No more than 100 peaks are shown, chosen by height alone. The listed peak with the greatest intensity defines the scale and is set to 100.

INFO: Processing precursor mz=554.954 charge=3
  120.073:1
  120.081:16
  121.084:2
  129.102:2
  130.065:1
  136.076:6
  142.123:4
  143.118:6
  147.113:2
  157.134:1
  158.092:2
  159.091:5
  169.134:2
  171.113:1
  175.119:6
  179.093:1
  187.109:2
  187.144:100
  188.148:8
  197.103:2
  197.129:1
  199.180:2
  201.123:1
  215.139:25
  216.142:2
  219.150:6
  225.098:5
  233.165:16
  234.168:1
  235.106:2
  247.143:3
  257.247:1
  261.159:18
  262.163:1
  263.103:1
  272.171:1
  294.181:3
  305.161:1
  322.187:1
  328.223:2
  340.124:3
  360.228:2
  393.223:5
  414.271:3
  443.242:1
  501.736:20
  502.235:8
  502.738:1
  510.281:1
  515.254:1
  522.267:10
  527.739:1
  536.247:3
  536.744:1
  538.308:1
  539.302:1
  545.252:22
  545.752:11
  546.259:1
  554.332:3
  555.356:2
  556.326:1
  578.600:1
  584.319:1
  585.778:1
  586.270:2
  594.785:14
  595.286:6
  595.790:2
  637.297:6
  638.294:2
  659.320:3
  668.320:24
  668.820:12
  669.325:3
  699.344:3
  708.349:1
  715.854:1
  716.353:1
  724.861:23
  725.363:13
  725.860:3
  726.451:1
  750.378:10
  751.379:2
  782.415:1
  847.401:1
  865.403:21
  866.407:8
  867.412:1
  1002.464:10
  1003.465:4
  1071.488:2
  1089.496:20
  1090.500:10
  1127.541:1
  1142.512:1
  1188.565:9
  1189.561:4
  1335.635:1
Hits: {"TIIFVSHDLDEAFR": "almost certain"}
Modifications: none
Chemical formula: C76H115N19O23
Theoretical neutral mass: 1661.8413 Da
Backbone bonds with an ion: 12 of 13
What each peak is: 120.081 imm(F); 121.084 imm(F) 13C; 158.092 y1-NH3; 175.119 y1; 187.109 int. VS; 187.144 a2; 188.148 a2 13C; 197.103 int. SH-CO; 197.129 b2-H2O; 215.139 b2; 216.142 b2 13C; 219.150 int. FV-CO; 225.098 int. SH; 233.165 int. IF-CO; 234.168 int. IF-CO 13C; 247.143 int. FV; 261.159 int. IF; 262.163 int. IF 13C; 305.161 y2-NH3; 322.187 y2; 328.223 b3; 340.124 int. SHD; 360.228 int. IFV; 393.223 y3; 501.736 y8++; 502.235 y8++ 13C; 502.738 y8++ 13C2; 522.267 y4; 536.247 y9-H2O++; 536.744 y9-H2O++ 13C; 545.252 y9++; 545.752 y9++ 13C; 546.259 y9++ 13C2; 585.778 y10-H2O++; 586.270 y10-NH3++; 594.785 y10++; 595.286 y10++ 13C; 595.790 y10++ 13C2; 637.297 y5; 638.294 y5 13C; 659.320 y11-H2O++; 668.320 y11++; 668.820 y11++ 13C; 669.325 y11++ 13C2; 715.854 y12-H2O++; 716.353 y12-H2O++ 13C; 724.861 y12++; 725.363 y12++ 13C; 725.860 y12++ 13C2; 750.378 y6; 751.379 y6 13C; 847.401 y7-H2O; 865.403 y7; 866.407 y7 13C; 867.412 y7 13C2; 1002.464 y8; 1003.465 y8 13C; 1071.488 y9-H2O; 1089.496 y9; 1090.500 y9 13C; 1188.565 y10; 1189.561 y10 13C; 1335.635 y11

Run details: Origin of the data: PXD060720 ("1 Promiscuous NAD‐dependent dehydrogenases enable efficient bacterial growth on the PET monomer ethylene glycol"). Origin (species): Paracoccus denitrificans SD1. Digestion of the proteins employed trypsin. Mass spectrometer: Orbitrap Exploris 480. Fragmentation method: HCD.